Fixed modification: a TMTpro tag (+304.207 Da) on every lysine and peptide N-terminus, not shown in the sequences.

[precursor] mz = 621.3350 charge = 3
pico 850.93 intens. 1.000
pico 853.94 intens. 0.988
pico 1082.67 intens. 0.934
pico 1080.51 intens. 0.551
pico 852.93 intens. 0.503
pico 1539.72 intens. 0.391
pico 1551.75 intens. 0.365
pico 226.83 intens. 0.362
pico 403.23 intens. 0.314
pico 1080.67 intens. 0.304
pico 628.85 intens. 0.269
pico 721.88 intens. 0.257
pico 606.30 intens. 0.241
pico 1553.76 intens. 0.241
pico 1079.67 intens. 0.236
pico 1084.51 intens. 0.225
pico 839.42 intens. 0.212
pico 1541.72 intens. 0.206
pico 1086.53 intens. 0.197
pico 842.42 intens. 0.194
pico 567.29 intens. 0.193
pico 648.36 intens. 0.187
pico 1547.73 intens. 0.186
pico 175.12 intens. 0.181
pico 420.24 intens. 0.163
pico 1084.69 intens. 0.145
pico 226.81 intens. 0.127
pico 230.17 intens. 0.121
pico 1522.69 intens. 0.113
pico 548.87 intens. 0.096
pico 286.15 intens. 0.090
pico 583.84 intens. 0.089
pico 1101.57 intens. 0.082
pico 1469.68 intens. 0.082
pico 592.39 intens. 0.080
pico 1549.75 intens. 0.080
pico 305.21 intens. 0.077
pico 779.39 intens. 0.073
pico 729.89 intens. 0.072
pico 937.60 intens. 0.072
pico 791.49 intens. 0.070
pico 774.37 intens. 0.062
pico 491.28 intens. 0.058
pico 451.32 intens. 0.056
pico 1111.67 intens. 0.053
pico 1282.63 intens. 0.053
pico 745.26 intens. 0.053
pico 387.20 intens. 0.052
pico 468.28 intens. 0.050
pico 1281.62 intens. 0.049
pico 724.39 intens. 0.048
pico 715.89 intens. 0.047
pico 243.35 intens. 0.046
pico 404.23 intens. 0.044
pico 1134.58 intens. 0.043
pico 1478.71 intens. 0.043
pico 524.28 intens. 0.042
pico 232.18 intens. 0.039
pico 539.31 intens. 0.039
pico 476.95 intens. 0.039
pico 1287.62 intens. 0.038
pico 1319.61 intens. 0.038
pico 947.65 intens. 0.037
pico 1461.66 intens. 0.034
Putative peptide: DADKQEYTGAR
Certainty: 0.99
Could also be: none close
PTMs: only the fixed ones
Calculated monoisotopic mass: 1860.9827 Da
Intensity explained: 17%
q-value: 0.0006
Precursor neutral mass: 1860.983 Da
Stretches of unproven order: K4-Q5, T8-A10
Fragment matches:
- y1+, 175.12
- y3-NH3+, 286.15
- intact tag, 305.21
- y4-NH3+, 387.20
- y4+, 404.23
- b1+, 420.24
- b2+, 491.28
- y5+, 567.29
- b5++, 583.84
- b3+, 606.30
- y8++, 628.85
- b6++, 648.36
- y10++, 721.88
- b7++, 729.89

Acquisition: The proteins were cleaved with trypsin. Mass spectrometer used: Orbitrap Fusion Lumos.